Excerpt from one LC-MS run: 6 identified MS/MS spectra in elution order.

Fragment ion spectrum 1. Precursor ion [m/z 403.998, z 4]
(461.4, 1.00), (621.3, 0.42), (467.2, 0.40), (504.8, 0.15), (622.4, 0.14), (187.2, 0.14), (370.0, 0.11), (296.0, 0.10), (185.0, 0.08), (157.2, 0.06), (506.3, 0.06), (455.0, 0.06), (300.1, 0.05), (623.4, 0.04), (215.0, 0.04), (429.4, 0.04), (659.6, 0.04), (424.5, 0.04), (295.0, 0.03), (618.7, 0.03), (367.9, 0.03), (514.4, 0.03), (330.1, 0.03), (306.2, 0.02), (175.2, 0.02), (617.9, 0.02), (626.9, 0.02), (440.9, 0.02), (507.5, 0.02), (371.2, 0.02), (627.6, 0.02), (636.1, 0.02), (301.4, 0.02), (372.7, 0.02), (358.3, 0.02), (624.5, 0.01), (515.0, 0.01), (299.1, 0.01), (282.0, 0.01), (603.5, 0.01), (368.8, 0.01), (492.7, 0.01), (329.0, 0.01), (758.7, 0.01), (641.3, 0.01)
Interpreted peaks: a2 (187.2), b2 (215.0), y6^2 (330.1), b7-H2O^2 (370.0), y12^3 (424.5), y8^2 (429.4), y13^3 (467.2), y14^3 (504.8), b10^2 (506.3), y10^2 (514.4), b12-H2O^2 (617.9), y6 (659.6)
Top hit: TIQDKGIVVGIKVDK (prob. 99%)
Chemical formula: C72H129N19O22; Explained intensity: 31%; Organism: Bos taurus

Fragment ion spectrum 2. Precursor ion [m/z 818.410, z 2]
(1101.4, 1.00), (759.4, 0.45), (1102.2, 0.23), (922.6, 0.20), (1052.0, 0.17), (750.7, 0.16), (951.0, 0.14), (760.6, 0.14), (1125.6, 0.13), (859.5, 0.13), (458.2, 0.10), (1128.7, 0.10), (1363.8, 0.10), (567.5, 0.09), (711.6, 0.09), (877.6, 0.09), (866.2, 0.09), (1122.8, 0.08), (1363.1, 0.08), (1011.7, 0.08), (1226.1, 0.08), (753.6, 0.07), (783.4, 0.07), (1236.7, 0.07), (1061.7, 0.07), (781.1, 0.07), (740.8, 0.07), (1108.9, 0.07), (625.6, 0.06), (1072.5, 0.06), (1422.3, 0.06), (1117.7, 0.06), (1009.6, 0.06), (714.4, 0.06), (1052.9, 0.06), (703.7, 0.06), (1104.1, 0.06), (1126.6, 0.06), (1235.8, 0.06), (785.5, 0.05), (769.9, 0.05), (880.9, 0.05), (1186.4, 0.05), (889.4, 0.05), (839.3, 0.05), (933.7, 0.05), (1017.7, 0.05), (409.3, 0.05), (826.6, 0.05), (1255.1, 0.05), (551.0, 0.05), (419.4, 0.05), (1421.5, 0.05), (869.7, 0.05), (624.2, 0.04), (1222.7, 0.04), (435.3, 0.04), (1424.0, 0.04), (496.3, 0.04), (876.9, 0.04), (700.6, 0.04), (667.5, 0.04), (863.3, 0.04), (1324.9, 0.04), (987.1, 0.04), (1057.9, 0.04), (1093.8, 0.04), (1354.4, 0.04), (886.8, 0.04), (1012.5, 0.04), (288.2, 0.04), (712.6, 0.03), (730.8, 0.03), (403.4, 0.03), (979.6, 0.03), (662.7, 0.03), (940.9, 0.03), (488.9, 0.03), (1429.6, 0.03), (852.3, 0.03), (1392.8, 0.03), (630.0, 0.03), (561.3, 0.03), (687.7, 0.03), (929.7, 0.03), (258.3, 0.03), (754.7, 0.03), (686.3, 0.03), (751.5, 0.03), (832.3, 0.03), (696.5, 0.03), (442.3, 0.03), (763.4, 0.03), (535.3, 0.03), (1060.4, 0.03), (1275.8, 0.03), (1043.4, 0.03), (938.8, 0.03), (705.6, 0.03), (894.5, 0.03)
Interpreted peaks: y3 (403.4), b6-H2O (567.5), y5 (662.7), b7-H2O (696.5), b7 (714.4), y6 (759.4), y6 M+1 (760.6), b8-H2O (859.5), b8 (877.6), y7 (922.6), y9 (1122.8), y10 (1235.8)
Top hit: ASLEIAEYPC[Carbamidomethyl]VEVR (prob. 99%)
Chemical formula: C71H114N18O24S; Explained intensity: 19%; Organism: Bos taurus

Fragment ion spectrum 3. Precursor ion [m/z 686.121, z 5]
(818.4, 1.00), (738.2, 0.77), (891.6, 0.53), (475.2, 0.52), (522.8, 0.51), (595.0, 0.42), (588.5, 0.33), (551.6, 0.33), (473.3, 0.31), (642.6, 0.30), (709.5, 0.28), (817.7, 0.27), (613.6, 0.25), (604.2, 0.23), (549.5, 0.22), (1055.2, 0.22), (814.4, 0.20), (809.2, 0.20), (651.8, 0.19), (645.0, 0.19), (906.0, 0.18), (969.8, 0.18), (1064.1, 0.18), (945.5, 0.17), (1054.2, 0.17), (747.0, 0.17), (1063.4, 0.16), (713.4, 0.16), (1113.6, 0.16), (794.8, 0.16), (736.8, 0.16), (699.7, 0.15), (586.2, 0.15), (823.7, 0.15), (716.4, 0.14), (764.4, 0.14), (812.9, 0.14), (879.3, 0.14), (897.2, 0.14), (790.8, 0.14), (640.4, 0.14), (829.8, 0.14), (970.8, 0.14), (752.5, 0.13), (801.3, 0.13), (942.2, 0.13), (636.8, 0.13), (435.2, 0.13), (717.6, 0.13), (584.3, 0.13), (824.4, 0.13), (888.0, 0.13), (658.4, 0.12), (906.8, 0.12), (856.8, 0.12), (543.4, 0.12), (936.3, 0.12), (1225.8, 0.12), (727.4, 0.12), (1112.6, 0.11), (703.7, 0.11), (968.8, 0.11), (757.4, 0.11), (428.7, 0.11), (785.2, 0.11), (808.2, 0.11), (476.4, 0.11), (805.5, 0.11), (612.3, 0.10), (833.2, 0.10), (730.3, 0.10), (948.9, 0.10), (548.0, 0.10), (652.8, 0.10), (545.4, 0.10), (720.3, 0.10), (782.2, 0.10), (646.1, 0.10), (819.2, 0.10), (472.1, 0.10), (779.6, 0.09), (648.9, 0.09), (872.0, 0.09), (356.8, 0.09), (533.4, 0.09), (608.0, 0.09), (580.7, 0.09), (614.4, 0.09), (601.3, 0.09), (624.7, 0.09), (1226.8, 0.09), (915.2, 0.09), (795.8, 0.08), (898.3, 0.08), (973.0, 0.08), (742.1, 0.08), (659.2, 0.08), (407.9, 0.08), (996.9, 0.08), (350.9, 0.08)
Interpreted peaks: b8^2 (407.9), b9^2 (473.3), b10^2 (522.8), b11^2 (551.6), b12^2 or y16^3 (595.0), b6-H2O (640.4), b6 (658.4), y14^2 (738.2), b7 (757.4), y16^2 (891.6), b17^2 (897.2), b9 (945.5), y17^2 or b27^3 (948.9), b21^2 (1113.6)
Top hit: HGHLNVVGMVGSIDNDFC[Carbamidomethyl]GTDMTIGTDSALHR (prob. 99%)
Chemical formula: C142H224N44O49S3; Explained intensity: 23%; Organism: Bos taurus

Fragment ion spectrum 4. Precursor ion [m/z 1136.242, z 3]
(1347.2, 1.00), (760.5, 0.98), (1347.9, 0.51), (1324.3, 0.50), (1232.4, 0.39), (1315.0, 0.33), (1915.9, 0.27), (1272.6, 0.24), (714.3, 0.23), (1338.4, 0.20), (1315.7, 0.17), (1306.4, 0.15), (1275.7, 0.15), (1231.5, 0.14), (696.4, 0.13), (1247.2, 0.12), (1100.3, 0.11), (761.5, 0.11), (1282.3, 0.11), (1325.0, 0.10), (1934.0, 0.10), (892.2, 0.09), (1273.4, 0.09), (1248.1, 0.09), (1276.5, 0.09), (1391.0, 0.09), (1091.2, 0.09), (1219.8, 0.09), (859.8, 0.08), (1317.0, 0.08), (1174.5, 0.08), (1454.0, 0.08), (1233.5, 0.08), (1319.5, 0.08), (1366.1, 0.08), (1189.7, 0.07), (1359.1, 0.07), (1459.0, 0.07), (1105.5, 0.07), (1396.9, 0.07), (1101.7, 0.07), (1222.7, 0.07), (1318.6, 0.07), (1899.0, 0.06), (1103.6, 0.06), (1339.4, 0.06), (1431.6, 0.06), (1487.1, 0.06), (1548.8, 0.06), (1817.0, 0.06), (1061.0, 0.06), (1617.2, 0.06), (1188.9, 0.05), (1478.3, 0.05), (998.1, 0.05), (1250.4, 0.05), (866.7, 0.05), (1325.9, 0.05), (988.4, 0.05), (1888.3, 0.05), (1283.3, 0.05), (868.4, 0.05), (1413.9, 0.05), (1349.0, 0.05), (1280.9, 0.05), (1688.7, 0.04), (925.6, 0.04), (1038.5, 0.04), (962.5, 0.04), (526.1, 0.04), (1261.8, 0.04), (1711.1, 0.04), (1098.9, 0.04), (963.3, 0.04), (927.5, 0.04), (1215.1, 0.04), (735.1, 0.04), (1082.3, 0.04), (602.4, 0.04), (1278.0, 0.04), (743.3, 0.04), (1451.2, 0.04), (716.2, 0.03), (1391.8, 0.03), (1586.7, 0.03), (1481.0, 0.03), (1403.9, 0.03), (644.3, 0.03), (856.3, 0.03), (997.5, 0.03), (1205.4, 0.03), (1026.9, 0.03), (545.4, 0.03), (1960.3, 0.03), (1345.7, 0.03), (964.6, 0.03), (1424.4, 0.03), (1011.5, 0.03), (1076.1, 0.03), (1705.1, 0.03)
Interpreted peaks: b7-H2O (696.4), b7 (714.3), y7-NH3 (743.3), y7 (760.5), y7 M+1 (761.5), y16^2 (859.8), b9 (868.4), y23^2 (1219.8), b24^2 (1231.5), y12-NH3 (1272.6), y12-NH3 M+1 (1273.4), b26-H2O^2 (1315.0), b13 (1318.6), b26^2 (1324.3), y26-H2O^2 (1338.4), y26^2 (1347.2), y27^2 (1396.9), b14 (1431.6), b29^2 (1459.0)
Top hit: ATLTDLVPGTEYGIGISAIMNSQQSVPATMNAR (prob. 90%)
Chemical formula: C145H240N40O50S2; Explained intensity: 44%; Organism: Bos taurus

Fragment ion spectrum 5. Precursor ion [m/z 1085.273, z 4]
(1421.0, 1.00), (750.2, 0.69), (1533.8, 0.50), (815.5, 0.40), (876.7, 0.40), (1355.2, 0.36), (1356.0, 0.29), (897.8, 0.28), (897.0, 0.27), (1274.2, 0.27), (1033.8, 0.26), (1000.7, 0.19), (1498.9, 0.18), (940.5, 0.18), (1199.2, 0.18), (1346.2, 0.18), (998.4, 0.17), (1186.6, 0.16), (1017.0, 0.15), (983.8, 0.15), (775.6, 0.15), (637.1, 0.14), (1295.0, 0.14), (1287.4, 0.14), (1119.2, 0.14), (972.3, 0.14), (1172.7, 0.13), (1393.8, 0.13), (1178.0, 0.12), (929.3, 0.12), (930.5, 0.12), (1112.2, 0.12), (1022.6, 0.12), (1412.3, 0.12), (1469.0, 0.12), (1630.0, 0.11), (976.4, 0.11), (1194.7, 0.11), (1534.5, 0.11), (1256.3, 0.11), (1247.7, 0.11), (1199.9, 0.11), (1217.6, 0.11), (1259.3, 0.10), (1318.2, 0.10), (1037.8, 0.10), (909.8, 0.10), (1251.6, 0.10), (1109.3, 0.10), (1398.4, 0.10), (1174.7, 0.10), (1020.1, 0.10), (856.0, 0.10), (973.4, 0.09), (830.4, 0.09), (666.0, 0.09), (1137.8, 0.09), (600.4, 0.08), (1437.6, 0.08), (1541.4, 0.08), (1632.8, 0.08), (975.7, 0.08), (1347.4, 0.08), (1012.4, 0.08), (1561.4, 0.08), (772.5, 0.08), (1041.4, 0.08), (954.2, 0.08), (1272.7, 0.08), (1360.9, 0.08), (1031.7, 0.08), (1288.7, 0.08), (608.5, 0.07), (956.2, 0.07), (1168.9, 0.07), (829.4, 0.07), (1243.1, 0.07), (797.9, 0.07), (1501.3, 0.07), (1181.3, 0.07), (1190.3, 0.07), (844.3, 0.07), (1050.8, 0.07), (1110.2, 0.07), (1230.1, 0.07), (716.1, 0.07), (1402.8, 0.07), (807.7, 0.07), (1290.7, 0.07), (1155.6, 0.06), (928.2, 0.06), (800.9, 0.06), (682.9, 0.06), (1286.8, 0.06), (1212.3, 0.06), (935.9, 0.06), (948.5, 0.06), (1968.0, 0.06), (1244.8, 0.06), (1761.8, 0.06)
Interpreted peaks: y12^2 (637.1), y14^2 (750.2), y7 (775.6), b7 (807.7), b15^2 (815.5), y8 (876.7), b18^2 (972.3), y9 (975.7), b19^2 (1000.7), y19^2 (1033.8), b22^2 (1186.6), b23^2 (1230.1), y12 (1272.7), b25^2 or y25^2 (1355.2), b26^2 (1421.0), y14 (1498.9), b28^2 (1533.8), y15 or b15 (1630.0)
Top hit: VYPLSSC[Carbamidomethyl]C[Carbamidomethyl]GDKSSSTVTLGC[Carbamidomethyl]LVSSYMPEPVTVTWNSGALK (prob. 90%)
Chemical formula: C187H297N47O63S4; Explained intensity: 37%; Organism: Bos taurus

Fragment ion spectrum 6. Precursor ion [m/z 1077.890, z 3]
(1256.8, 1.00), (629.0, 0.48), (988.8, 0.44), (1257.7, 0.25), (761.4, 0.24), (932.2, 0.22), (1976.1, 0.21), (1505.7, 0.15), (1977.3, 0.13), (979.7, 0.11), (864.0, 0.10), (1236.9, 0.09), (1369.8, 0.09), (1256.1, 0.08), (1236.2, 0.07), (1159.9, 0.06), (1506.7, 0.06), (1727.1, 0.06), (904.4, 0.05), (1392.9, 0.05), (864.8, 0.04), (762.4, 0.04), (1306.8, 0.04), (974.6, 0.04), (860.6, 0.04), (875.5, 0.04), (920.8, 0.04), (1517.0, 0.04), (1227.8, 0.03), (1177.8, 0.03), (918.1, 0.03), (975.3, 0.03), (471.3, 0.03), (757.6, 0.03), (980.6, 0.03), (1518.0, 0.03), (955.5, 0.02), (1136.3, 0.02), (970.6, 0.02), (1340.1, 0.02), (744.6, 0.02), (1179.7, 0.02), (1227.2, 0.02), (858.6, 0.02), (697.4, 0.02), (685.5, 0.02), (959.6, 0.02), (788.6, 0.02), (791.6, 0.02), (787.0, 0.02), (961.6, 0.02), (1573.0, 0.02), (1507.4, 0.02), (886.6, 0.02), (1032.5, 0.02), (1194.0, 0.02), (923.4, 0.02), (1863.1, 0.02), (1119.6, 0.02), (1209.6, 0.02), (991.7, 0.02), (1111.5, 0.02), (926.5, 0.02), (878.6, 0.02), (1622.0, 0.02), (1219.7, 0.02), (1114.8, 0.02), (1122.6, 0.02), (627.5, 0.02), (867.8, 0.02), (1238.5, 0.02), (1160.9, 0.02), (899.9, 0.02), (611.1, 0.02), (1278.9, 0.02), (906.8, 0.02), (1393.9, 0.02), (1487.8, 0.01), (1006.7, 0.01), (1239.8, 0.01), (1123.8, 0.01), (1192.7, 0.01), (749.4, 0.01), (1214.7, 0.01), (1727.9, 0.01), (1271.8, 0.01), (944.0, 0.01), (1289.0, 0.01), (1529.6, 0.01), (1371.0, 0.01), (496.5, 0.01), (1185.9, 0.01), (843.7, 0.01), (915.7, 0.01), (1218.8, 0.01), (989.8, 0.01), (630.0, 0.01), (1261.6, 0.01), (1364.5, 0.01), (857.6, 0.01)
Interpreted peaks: y11^2 (629.0), y12^2 (685.5), y6 (761.4), y6 M+1 (762.4), b15^2 (858.6), y15^2 (864.0), y16^2 (920.8), b16^2 (932.2), b9-NH3 (974.6), b17-H2O^2 (979.7), b17^2 (988.8), b20^2 (1136.3), y10 (1159.9), y10 M+1 (1160.9), b22^2 (1236.2), y11 (1256.8), y11 M+1 (1257.7), y22-H2O^2 (1306.8), y12 (1369.8), b13 (1505.7), b13 M+1 (1506.7), y13 (1517.0), y13 M+1 (1518.0), y15 (1727.1), y15 M+1 (1727.9), b17 (1976.1), b17 M+1 (1977.3)
Top hit: AEDASKFELC[Carbamidomethyl]QLLPLFLPPTTVPSEC[Carbamidomethyl]LR (prob. 90%)
Chemical formula: C145H231N35O44S2; Explained intensity: 71%; Organism: Bos taurus

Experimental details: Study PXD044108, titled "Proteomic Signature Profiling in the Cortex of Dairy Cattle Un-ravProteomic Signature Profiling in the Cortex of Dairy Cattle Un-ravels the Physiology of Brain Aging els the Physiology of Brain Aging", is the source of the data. The origin of the sample is Bos taurus. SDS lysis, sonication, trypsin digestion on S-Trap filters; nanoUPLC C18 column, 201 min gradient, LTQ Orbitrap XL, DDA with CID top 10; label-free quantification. The sample: material: brain cortex; health: healthy; treatment: adult (7-12 years). The protease here was trypsin. Fragmented using CID. Expect fragment mass errors of up to 0.5 m/z.